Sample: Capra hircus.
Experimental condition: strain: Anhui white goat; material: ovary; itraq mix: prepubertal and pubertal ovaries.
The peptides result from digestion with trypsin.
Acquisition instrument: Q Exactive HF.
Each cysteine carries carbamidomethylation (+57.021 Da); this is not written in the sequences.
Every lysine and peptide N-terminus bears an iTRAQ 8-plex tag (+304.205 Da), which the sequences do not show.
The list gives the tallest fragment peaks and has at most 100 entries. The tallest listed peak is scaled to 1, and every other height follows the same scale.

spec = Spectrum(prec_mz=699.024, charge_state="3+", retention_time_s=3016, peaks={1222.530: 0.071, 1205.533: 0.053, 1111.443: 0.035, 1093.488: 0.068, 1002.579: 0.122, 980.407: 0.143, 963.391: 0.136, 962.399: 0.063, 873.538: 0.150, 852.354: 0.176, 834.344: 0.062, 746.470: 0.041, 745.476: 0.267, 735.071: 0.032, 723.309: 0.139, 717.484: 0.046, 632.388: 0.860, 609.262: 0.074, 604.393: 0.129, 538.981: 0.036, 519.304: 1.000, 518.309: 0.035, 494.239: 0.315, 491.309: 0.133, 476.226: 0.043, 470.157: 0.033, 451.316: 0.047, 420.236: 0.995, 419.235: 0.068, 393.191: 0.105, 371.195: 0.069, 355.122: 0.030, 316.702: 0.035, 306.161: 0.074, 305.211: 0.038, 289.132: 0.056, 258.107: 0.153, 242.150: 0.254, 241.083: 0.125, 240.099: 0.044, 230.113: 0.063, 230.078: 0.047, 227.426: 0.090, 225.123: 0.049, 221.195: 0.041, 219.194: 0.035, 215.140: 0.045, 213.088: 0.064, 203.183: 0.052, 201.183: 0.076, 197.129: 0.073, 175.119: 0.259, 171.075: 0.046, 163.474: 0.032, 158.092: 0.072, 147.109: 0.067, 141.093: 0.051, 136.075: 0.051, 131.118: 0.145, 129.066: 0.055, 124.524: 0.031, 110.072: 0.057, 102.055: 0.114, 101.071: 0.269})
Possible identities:
#1 DVILQELQENDTSMR: high
Mods: only the fixed ones
Theoretical neutral mass: 2094.0570 Da
Explained intensity: 81%
Backbone bonds with an ion: 14 of 14
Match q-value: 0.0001
Observed mass: 2094.050 Da
What each peak is: imm(Q) 101.071, imm(E) 102.055, y1-NH3 158.092, y1 175.119, internal ND 230.078, internal QE-CO 230.113, internal QE-H2O 240.099, internal LQ 242.150, internal QE 258.107, y2-NH3 289.132, tag ion 305.211, y2 306.161, internal LQE 371.195, y3 393.191, b1 420.236, y4-H2O 476.226, a2 491.309, y4 494.239, b2 519.304, a3 604.393, y5 609.262, b3 632.388, a4 717.484, y6 723.309, b4 745.476, y7-H2O 834.344, y7 852.354, b5 873.538, y8-H2O 962.399, y8-NH3 963.391, y8 980.407, b6 1002.579, y9 1093.488, y10-NH3 1205.533, y10 1222.530